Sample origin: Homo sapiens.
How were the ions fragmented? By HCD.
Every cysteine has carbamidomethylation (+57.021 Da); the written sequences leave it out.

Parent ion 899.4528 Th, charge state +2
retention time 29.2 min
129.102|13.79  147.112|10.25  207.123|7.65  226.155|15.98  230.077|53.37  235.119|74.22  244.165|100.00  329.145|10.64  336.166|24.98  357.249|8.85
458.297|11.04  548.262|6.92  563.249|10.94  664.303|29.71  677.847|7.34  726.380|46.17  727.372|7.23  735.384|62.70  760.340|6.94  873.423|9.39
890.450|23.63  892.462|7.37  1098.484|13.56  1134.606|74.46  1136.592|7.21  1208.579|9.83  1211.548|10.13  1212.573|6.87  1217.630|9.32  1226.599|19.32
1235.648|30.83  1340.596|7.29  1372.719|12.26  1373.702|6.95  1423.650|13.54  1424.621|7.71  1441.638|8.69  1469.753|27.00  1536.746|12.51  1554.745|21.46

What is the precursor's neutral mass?
1796.891 Da; that is (m/z − 1.00728) times 2.

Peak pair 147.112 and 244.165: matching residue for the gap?
The step is 97.053; proline (P) has residue mass 97.053 and matches it.

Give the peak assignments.
y1-18	129.102
y1	147.112
internal PH-28	207.123
y2-18	226.155
b2	230.077
internal PH	235.119
y2	244.165
b3	329.145
internal PHT	336.166
y3	357.249
y4	458.297
b5	563.249
b6	664.303
y12-18^2	677.847
y13-18^2	726.380
y13^2	735.384
precursor-18^2	890.450
b10	1098.484
y10	1134.606
b11	1211.548
y11-18	1217.630
y11	1235.648
b12	1340.596
y12	1372.719
b13-18	1423.650
b13-17	1424.621
b13	1441.638
y13	1469.753
b14-18	1536.746
b14	1554.745

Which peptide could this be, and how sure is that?
DNVPHTPSSYIETLPK (secure, 99%)

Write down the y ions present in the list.
y1, y2, y3, y4, y10, y11, y12 and y13.

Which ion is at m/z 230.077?
m/z 230.077: b2, the first 2 residues (DN), charge 1+.

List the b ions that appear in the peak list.
b2, b3, b5, b6, b10, b11, b12, b13 and b14.

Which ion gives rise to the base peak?
m/z 244.165: y2, the last 2 residues (PK), charge 1+.